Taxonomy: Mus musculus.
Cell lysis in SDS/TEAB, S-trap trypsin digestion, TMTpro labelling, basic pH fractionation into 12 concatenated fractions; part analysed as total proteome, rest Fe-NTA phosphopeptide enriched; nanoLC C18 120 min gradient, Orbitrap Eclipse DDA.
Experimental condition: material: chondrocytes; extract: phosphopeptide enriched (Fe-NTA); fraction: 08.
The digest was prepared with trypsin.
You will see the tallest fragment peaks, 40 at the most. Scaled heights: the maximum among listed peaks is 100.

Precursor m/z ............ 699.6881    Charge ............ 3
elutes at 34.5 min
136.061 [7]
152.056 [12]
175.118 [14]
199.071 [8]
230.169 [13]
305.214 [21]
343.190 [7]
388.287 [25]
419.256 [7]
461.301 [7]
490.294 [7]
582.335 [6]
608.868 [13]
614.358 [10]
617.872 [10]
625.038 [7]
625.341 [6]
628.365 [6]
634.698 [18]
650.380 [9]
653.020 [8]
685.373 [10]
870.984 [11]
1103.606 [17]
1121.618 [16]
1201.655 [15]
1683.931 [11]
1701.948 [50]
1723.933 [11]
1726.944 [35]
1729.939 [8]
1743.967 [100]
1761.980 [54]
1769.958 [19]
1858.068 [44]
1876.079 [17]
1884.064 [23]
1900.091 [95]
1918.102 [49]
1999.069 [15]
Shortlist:
  (tmtpro)-NNK(tmtpro)S(ph)VT(ph)PQRER [0.90]
Monoisotopic mass: 2096.0426 Da | Intensity explained: 7% | Bond coverage: 3 of 10 | Taxon: Mus musculus | Precursor neutral mass: 2096.042 Da | Order not fixed by the main ion series: N2-T6, P7-E10
Fragment annotation: y1+ 175.12; y5+ 685.37; y5++ 343.19; b1+ 419.26; intact tag 305.21